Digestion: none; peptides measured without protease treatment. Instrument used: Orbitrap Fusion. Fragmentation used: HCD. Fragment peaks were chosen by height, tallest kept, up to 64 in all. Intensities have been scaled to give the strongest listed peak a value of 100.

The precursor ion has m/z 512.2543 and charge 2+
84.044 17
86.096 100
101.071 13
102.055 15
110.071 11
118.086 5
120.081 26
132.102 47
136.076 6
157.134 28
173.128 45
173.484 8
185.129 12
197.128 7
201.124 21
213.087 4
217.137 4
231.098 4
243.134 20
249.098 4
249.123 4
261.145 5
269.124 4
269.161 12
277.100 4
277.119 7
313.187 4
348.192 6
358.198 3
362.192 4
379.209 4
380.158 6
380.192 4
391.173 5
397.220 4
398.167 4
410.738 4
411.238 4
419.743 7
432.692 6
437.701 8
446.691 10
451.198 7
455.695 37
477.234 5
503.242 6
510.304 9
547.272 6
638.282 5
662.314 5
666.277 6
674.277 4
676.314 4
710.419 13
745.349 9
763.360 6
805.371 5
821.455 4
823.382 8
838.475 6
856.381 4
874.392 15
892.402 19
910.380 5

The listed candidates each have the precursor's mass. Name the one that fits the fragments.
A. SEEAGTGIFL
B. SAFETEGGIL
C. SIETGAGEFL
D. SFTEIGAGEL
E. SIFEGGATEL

E fits best.

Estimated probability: 99%
Matched peaks: [(132.102, "y1"), (261.145, "y2"), (362.192, "y3"), (547.272, "y6"), (676.314, "y7"), (823.382, "y8"), (201.124, "b2"), (348.192, "b3"), (477.234, "b4"), (662.314, "b7"), (763.360, "b8"), (892.402, "b9"), (243.134, "y2-H2O"), (805.371, "y8-H2O"), (745.349, "b8-H2O"), (874.392, "b9-H2O"), (173.128, "a2"), (213.087, "int TE-H2O"), (231.098, "int TE"), (249.123, "int FE-CO"), (277.119, "int FE"), (84.044, "imm E-H2O"), (86.096, "imm L/I"), (102.055, "imm E"), (120.081, "imm F")]
Another precursor seems to contribute: ALQSLLQHL [z=2] - b2 185.129, y2 269.161, b3 313.187, y3 397.220, y4 510.304, y6 710.419, y7 838.475